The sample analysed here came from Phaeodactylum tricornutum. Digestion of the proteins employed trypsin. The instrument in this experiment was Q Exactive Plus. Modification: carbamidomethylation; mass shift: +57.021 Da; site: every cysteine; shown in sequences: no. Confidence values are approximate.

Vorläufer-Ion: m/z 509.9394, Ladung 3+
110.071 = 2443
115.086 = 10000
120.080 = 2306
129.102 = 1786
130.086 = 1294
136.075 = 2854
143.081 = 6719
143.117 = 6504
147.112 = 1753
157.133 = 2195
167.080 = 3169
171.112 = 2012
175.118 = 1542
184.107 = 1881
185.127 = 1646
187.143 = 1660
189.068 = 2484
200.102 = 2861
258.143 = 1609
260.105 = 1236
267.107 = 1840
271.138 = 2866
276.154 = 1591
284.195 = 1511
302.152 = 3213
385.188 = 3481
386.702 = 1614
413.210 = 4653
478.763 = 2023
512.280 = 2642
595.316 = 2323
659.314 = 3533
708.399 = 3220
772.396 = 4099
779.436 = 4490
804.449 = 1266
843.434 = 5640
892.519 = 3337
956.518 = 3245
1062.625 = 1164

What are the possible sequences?
1. AAQMGILALM(ox)VHEK - near certain, 99%

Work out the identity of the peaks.
ion	m/z
Imm-H	110.07
a2	115.09
y1-H2O	129.10
y1-NH3	130.09
b2	143.08
int GI-CO	143.12
y1	147.11
int LA-CO	157.13
int GI	171.11
int LA	185.13
int MG	189.07
int AQ	200.10
y2-H2O	258.14
int QM	260.11
int HE	267.11
b3	271.14
y2	276.15
int GIL	284.20
int MGI	302.15
y6^2	386.70
y3	413.21
y8^2	478.76
y4	512.28
y5-CH4SO	595.32
y5	659.31
y6-CH4SO	708.40
y6	772.40
y7-CH4SO	779.44
y7	843.43
y8-CH4SO	892.52
y8	956.52
y10-CH4SO	1062.63

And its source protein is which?
Fucoxanthin-chlorophyll a-c binding protein F, chloroplastic (FCPF, Q41094), residues 176 to 189; it is shared, with other genes numbering 2.